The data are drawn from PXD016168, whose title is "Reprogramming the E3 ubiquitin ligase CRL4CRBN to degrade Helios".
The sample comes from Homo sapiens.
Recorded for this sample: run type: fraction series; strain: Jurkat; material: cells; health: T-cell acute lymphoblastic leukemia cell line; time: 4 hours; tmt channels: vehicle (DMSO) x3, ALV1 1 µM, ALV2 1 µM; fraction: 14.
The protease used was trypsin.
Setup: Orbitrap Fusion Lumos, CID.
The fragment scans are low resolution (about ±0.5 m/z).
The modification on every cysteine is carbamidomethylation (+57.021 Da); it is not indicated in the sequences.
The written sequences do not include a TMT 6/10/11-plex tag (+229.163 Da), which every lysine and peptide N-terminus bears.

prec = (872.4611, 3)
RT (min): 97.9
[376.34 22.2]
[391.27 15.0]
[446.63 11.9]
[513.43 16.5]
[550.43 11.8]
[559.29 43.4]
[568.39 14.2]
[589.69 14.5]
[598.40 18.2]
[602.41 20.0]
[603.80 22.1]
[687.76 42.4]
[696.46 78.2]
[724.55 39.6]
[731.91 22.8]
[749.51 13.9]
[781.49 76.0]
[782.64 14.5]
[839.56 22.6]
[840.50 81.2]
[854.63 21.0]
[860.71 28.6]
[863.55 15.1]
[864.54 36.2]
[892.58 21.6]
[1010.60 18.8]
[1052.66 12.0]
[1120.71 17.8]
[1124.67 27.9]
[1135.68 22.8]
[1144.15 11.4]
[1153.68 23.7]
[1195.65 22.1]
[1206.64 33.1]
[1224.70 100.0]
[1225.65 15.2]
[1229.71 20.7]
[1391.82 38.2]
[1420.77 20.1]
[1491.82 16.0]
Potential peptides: {"VLCFDSTTAPVANTQGPNHK": 0.99}
Modifications: only the fixed ones
Elemental formula: C108[13C]8H185N29[15N]2O35S
Theoretical neutral mass: 2614.3579 Da
Precursor mass error: +1.4 ppm
Bonds covered: 14 of 19
Taxon: Homo sapiens
Residues whose order the peaks leave open: L2-C3, S6-T7, P10-V11, T14-Q15, P17-N18
Explained peaks: {"376.34": "y1", "391.27": "y5 2+", "513.43": "y2", "598.40": "y9 2+", "602.41": "b3", "696.46": "y11 2+", "724.55": "y4", "731.91": "y12 2+", "749.51": "b4", "781.49": "y5", "864.54": "b5", "892.58": "y6-NH3", "1010.60": "y7", "1052.66": "b7", "1120.71": "b19 2+", "1124.67": "y8", "1144.15": "y19 2+", "1153.68": "b8", "1195.65": "y9", "1206.64": "b9-H2O", "1224.70": "b9", "1225.65": "b9 isotope", "1391.82": "y11", "1420.77": "b11", "1491.82": "b12"}